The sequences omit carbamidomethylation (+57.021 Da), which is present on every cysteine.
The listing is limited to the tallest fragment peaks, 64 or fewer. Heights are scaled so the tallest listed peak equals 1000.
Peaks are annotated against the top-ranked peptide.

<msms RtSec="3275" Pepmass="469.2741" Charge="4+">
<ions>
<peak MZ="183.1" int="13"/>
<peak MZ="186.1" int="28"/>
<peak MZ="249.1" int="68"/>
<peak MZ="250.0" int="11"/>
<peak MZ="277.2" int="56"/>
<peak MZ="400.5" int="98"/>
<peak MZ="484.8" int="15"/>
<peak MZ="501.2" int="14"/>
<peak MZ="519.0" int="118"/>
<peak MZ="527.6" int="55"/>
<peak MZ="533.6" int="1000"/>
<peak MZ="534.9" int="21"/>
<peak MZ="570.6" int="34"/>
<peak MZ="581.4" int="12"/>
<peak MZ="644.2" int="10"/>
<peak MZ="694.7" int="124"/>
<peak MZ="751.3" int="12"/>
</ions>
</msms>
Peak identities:
694.7  y13++
533.6  y15+++
277.2  b2
249.1  a2
Best match: FEPITTNALKKAKKGVE - 90%
PTMs: none; Chemical formula: C85H144N22O25; Calculated mass: 1873.0673 Da; Precursor error: -0.0 ppm; Backbone bonds with an ion: 2 of 16; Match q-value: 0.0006; Protein match: Probable asparagine--tRNA ligase, cytoplasmic (nrs1, O94567); Order taken from the database: F1-E2, P3-I4, T5-E17

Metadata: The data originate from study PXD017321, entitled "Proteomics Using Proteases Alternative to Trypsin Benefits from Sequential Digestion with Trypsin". In terms of species, the sample is from Schizosaccharomyces pombe OY26. Sample details: strain: oy26; material: whole cell lysate; extract: in-gel digest with GluC. The peptides come from proteins digested with Glu-C. Fragmentation by CID; spectra measured on LTQ Orbitrap Elite. The fragment scans are low resolution (about ±0.5 m/z).